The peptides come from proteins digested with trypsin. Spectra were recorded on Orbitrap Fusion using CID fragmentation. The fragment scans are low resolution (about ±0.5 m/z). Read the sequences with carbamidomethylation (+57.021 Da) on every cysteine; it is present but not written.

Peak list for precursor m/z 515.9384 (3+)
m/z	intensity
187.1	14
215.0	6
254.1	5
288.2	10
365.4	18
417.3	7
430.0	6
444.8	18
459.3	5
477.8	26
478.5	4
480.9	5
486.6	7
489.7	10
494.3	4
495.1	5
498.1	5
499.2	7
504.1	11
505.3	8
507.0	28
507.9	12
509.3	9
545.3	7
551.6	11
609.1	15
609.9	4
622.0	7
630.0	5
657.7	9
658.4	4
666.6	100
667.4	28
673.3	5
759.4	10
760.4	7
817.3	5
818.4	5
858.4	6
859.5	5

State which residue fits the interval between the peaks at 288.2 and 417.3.
That is a gap of 129.1, so it matches glutamate (E) (residue mass 129.0).

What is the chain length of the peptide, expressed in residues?
A total of 13 residues.

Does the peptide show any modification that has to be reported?
Negative.

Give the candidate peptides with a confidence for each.
DVDDEKDAIKELR (prob. 99%)

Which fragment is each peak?
| m/z | ion |
|---|---|
| 666.6 | y11^2+ |
| 477.8 | y12^3+ or y8-H2O^2+ |
| 444.8 | b8^2+ or y11^3+ |
| 365.4 | y6^2+ |
| 609.1 | y10^2+ |
| 187.1 | a2 |
| 551.6 | y9^2+ |
| 288.2 | y2 |
| 545.3 | y4 |
| 417.3 | y3 |
| 215.0 | b2 |
| 630.0 | b11^2+ |
| 817.3 | b7 |
| 658.4 | y5 |

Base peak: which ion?
The peak at m/z 666.6 is assigned to y11^2+, which represents the last 11 residues (DDEKDAIKELR), charge 2+.

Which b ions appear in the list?
b2, b7 and b11.

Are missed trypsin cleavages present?
2 missed, following K6 and K10.